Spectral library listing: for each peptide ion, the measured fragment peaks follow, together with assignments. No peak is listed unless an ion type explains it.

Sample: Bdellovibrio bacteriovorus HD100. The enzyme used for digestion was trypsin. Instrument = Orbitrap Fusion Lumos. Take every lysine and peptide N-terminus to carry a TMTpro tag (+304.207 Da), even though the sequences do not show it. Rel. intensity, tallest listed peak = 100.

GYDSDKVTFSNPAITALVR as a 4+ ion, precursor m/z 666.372
{120.080, 18} <imm(F)>
{169.097, 10} <internal PA>
{175.118, 13} <y1>
{221.128, 6} <internal TF-CO>
{249.123, 4} <internal TF>
{282.181, 3} <internal PAI>
{286.175, 6} <internal AIT>
{305.214, 16} <cleaved tag>
{362.236, 6} <b1>
{370.245, 4} <y3-NH3>
{387.272, 5} <y3>
{420.767, 13} <y8++>
{458.308, 16} <y4>
{525.297, 15} <b2>
{559.354, 49} <y5>
{637.845, 100} <b6++>
{640.324, 24} <b3>
{672.438, 50} <y6>
{687.379, 47} <b7++>
{728.898, 32} <b8-H2O++>
{737.903, 26} <b8++>
{743.475, 22} <y7>
{811.437, 6} <b9++>
{840.528, 62} <y8>
{842.384, 16} <b5>
{845.947, 15} <b10-H2O++>
{854.957, 9} <b10++>
{902.973, 5} <b11-H2O++>
{911.974, 29} <b11++>
{954.573, 7} <y9>
{1041.609, 9} <y10>
{1188.668, 5} <y11>
Posterior probability: 99%